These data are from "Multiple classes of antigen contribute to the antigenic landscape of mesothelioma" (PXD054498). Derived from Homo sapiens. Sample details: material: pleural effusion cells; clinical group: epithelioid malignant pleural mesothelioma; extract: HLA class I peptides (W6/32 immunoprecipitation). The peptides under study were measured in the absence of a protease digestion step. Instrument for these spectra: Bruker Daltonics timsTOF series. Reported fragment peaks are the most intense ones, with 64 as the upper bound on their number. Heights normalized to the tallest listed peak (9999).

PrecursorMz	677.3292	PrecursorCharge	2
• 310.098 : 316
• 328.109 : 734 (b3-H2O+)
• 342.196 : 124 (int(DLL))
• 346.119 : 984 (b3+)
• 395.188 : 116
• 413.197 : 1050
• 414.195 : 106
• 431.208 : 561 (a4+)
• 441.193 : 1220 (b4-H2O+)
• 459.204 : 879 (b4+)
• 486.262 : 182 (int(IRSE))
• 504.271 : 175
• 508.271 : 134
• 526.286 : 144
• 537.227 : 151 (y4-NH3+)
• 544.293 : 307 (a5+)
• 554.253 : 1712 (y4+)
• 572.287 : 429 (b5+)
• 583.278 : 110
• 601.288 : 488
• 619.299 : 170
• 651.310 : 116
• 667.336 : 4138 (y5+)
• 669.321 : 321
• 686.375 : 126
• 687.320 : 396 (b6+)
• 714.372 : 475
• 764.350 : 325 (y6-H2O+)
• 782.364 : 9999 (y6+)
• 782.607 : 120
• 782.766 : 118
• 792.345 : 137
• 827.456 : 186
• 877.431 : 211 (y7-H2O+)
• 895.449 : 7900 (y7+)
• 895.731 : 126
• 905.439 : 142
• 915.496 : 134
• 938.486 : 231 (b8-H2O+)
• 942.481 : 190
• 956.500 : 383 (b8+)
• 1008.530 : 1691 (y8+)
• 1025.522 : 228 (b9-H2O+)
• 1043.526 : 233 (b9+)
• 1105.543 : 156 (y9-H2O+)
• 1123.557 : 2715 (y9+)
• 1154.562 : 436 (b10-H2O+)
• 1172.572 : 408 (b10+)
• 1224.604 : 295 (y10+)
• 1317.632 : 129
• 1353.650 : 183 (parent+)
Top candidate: ETDLLDIRSEY
Certainty: 99%
Could also be: -
Modified residues: none; Precursor mass error: -1.6 ppm; Bond coverage: 10 of 10